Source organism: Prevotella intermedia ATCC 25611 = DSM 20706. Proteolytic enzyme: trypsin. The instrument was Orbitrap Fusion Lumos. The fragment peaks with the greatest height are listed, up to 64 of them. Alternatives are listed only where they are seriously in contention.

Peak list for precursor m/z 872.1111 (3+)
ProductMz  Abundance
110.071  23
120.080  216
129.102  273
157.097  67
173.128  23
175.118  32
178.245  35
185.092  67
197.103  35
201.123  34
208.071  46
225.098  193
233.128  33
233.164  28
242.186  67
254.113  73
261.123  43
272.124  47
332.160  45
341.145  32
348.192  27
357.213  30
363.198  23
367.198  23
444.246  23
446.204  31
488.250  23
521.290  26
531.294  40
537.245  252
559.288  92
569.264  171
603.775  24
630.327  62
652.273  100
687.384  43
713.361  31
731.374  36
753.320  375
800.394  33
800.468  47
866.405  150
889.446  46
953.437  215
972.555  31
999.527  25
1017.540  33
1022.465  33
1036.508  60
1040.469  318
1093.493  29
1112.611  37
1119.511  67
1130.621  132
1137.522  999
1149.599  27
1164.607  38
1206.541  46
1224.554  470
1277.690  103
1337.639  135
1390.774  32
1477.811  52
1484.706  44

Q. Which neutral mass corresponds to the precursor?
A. 2613.311 Da, obtained as 3 × (m/z − 1.00728).

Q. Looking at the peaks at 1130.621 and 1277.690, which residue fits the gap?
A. Measured gap 147.069 versus residue mass 147.068: a match to phenylalanine (F).

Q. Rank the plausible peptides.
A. LKPYAGGIATSAFLSPSSITDC(+71.04)TSR
Certainty: 90%

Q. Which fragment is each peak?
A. 120.080 imm F | 157.097 int. SP-CO | 173.128 int. LS-CO | 175.118 y1+ | 185.092 int. SP | 201.123 int. LS | 233.128 int. PY-CO | 242.186 b2+ | 254.113 int. SPS-H2O | 261.123 int. PY | 272.124 int. SPS | 332.160 int. PYA | 348.192 int. FLS | 363.198 y3+ | 446.204 int. PYAGG | 521.290 b11-H2O++ | 537.245 y4+ | 559.288 int. PYAGGI | 569.264 y10++ | 603.775 y11-H2O++ | 652.273 y5+ | 687.384 b7+ | 753.320 y6+ | 800.468 b8+ | 866.405 y7+ | 953.437 y8+ | 972.555 b10+ | 1022.465 y9-H2O+ | 1040.469 y9+ | 1112.611 b12-H2O+ | 1119.511 y10-H2O+ | 1130.621 b12+ | 1137.522 y10+ | 1206.541 y11-H2O+ | 1224.554 y11+ | 1277.690 b13+ | 1337.639 y12+ | 1390.774 b14+ | 1477.811 b15+ | 1484.706 y13+